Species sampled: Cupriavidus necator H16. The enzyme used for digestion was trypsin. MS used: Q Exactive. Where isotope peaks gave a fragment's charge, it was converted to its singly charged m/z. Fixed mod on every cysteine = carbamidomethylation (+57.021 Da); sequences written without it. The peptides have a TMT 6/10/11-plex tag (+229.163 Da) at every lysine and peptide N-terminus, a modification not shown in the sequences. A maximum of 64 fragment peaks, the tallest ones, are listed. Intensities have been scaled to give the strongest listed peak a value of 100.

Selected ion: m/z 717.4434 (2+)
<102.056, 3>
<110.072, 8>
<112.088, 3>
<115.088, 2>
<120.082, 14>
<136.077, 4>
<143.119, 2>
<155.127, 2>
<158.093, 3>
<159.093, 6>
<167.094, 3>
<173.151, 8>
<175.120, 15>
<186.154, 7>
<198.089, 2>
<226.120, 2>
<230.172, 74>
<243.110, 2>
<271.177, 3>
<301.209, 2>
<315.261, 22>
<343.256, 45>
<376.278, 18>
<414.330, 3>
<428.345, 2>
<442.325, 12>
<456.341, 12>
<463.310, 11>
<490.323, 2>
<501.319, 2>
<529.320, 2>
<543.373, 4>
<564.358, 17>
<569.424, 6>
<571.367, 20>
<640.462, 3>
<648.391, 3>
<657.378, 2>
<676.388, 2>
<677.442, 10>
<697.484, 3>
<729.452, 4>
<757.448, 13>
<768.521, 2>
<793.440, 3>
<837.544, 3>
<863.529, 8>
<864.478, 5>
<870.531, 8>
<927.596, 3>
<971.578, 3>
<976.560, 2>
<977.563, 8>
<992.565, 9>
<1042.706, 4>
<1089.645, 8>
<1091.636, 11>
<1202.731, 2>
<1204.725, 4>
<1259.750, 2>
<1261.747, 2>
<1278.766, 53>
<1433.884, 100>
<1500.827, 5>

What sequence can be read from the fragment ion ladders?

With m/z 717.4434 and charge 2+, the precursor has a neutral mass of 1432.872 Da.

y series (read from the C-terminus; start 19.018, water plus a proton):
y1 376.278: +357.260 = K(+229.16)
y2 463.310: +87.032 = S
y3 564.358: +101.048 = T
y4 677.442: +113.084 = L/I
y5 863.529: +186.087 = W
y6 992.565: +129.036 = E
y7 1091.636: +99.071 = V
Final y -> MH+: 342.24 = L/I with the terminal +229.16

Reading the b ions from the N-terminus, with a proton (1.007) as the start:
b1 343.256: +342.249 = L/I with the terminal +229.16
b2 442.325: +99.069 = V
b3 571.367: +129.042 = E
b4 757.448: +186.081 = W
b5 870.531: +113.083 = L/I
b6 971.578: +101.047 = T
From the last b ion to the whole peptide (MH+ - H2O): 444.29 = tentatively K(+229.16) + S, order unknown

The match is LVEWITSK (calculated mass 1432.870 Da). These steps cannot tell L from I.

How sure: confident
Fragment annotation: E immonium (102.056), W immonium (159.093), cleaved tag (230.172), a1 (315.261), b1 (343.256), y1 (376.278), a2 (414.330), b2 (442.325), y2 (463.310), a3 (543.373), y3 (564.358), b3 (571.367), y4 (677.442), a4 (729.452), b4 (757.448), y5 (863.529), b5 (870.531), b6 (971.578), y6 (992.565), y7 (1091.636), p (1433.884)